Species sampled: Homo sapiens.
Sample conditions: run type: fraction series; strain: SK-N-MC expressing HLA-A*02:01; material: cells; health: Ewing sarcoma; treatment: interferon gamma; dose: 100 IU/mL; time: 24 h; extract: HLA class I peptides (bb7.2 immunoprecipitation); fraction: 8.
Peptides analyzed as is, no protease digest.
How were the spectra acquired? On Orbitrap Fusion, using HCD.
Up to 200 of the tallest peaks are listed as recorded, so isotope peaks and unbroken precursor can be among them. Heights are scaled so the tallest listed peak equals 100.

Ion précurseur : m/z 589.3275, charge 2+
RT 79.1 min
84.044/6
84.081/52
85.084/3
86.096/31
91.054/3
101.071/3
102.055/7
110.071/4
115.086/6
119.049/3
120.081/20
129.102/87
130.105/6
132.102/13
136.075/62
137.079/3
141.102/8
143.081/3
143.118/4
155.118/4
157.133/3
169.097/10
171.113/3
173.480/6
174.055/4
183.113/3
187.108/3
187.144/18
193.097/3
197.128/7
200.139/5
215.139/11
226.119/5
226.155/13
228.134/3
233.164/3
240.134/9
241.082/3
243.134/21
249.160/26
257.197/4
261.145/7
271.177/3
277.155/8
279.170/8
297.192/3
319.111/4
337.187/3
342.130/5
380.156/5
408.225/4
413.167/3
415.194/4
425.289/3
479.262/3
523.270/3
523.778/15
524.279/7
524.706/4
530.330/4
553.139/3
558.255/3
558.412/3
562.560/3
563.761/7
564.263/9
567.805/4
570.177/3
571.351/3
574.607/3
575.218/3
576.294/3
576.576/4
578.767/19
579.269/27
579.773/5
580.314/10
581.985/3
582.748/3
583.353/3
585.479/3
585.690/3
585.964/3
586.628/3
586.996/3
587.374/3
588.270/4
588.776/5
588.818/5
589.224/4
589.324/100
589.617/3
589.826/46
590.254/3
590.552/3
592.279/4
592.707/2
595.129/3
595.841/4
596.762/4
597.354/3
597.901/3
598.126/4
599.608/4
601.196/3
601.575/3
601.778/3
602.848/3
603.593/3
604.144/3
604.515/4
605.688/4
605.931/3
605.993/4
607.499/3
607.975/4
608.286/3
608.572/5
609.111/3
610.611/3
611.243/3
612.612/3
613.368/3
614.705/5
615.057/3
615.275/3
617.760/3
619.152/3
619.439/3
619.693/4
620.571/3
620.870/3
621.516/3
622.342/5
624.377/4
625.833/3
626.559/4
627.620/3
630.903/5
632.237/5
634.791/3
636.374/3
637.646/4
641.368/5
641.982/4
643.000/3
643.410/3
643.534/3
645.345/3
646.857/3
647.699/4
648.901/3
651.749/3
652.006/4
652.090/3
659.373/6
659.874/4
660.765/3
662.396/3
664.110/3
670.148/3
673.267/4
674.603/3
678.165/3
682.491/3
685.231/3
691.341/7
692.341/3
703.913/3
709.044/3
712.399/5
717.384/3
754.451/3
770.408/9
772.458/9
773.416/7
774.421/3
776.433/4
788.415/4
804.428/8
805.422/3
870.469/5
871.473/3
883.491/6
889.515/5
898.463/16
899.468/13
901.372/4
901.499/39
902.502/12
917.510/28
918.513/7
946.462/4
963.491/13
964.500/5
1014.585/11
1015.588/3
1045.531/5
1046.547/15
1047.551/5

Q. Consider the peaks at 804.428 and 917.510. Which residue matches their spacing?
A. Spacing 113.082 -> leucine or isoleucine (L/I), residue mass 113.084.

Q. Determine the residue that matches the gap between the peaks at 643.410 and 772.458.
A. The spacing comes out at 129.048. That corresponds to glutamate (E), residue mass 129.043.

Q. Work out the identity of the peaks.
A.
- 84.044: imm. E-H2O
- 86.096: imm. L/I
- 102.055: imm. E
- 132.102: y1
- 136.075: imm. Y
- 137.079: imm. Y isotope
- 243.134: y2-H2O
- 249.160: a2
- 261.145: y2
- 277.155: b2
- 415.194: internal EER
- 523.778: b8++
- 524.279: b8++ isotope
- 589.324: parent++
- 589.826: parent++ isotope
- 643.410: y5
- 691.341: b5
- 692.341: b5 isotope
- 754.451: y6-H2O
- 772.458: y6
- 776.433: a6
- 804.428: b6
- 883.491: y7-H2O
- 889.515: a7
- 901.499: y7
- 902.502: y7 isotope
- 917.510: b7
- 918.513: b7 isotope
- 1014.585: y8
- 1015.588: y8 isotope
- 1046.547: b8
- 1047.551: b8 isotope

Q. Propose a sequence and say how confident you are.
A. YLEERLIEL
Confidence: 99%
Other contenders: none close

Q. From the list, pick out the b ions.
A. b2, b5, b6, b7 and b8.

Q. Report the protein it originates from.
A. FYVE and coiled-coil domain-containing protein 1 (FYCO1, Q9BQS8), residues 1136 to 1144.